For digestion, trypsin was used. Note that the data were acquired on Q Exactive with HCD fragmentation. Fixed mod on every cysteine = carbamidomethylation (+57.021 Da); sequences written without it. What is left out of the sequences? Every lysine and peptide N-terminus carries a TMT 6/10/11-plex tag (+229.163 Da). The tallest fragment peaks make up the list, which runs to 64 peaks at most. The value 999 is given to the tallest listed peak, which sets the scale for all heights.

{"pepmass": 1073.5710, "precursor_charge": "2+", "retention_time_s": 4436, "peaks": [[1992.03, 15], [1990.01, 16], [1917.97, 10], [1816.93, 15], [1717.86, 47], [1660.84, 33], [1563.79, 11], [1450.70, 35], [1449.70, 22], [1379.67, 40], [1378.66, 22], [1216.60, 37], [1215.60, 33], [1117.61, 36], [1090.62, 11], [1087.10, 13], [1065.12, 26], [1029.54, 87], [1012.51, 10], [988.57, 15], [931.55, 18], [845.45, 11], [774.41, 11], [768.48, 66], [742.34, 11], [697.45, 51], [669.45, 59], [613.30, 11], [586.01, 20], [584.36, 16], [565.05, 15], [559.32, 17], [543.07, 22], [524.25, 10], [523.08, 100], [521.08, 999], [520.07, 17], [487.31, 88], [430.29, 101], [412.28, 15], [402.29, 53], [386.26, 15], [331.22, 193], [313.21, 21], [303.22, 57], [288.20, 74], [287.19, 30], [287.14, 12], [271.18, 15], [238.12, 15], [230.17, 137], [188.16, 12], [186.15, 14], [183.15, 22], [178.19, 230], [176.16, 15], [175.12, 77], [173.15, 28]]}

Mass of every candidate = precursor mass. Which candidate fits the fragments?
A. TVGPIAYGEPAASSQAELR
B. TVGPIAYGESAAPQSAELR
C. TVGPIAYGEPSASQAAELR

(C)

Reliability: confident
Annotated peaks:
175.12 y1
288.20 y2
559.32 y5
774.41 y7
845.45 y8
1029.54 y10
1215.60 y12
1378.66 y13
1449.70 y14
331.22 b1
430.29 b2
487.31 b3
584.36 b4
697.45 b5
768.48 b6
931.55 b7
988.57 b8
1117.61 b9
271.18 y2-NH3
1012.51 y10-NH3
412.28 b2-H2O
303.22 a1
402.29 a2
669.45 a5
287.14 internal ASQ
230.17 intact tag
1216.60 y12 M+1
1450.70 y14 M+1